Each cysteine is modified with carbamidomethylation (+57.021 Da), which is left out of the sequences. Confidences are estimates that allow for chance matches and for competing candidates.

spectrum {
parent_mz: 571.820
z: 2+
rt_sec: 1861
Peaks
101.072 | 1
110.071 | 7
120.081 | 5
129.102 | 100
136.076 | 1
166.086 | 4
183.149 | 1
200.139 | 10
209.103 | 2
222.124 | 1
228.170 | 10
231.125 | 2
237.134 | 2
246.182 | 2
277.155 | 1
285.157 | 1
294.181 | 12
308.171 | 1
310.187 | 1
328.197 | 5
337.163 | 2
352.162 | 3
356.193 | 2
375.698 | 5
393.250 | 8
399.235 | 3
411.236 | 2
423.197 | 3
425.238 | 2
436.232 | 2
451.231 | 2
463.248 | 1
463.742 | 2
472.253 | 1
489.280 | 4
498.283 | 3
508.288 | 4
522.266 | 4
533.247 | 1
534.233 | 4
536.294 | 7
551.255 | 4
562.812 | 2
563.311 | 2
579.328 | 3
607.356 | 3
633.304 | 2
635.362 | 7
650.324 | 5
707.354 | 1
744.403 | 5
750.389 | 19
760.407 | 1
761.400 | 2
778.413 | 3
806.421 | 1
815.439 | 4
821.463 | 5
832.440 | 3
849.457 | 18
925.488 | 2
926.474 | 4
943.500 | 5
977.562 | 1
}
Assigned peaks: y1 = 166.086 | y2 = 294.181 | y3 = 393.250 | y6 = 744.403 | y7 = 815.439 | y8 = 943.500 | y8++ = 472.253 | b2 = 200.139 | b3 = 328.197 | b4 = 399.235 | b5 = 536.294 | b6 = 635.362 | b7 = 750.389 | b7++ = 375.698 | b8 = 849.457 | b9++ = 489.280 | y2-NH3 = 277.155 | y8-H2O = 925.488 | y8-NH3 = 926.474 | y8-H2O++ = 463.248 | y8-NH3++ = 463.742 | b3-H2O = 310.187 | a8 = 821.463 | parent-H2O++ = 562.812 | parent-NH3++ = 563.311 | int(AH) = 209.103 | int(VK) = 228.170 | int(HV) = 237.134 | int(AHV) = 308.171 | int(QAH) = 337.163 | int(HVD) = 352.162 | int(AHVD) = 423.197 | int(QAHV) = 436.232 | int(HVDV) = 451.231 | Imm-Q = 101.072 | Imm-H = 110.071 | Imm-F = 120.081
Sequence: AKQAHVDVKF 0.99
Modified residues: none
Formula: C52H83N15O14
Calculated mass: 1141.6244 Da
Share of listed intensity explained: 52%
Bonds covered: 8 of 9
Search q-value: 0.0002
Protein's organism: Homo sapiens
Precursor neutral mass: 1141.625 Da

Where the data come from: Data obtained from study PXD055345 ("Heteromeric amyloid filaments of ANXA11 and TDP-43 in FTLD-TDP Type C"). Material from Homo sapiens was analysed. Sample details: material: prefrontal cortex, sarkosyl-insoluble filament extract; clinical group: FTLD-TDP type C; extract: sarkosyl-insoluble, chymotrypsin digest; fraction: 3. enzyme=chymotrypsin. The fragmentation method was HCD, and the measurements were made on Q Exactive Plus.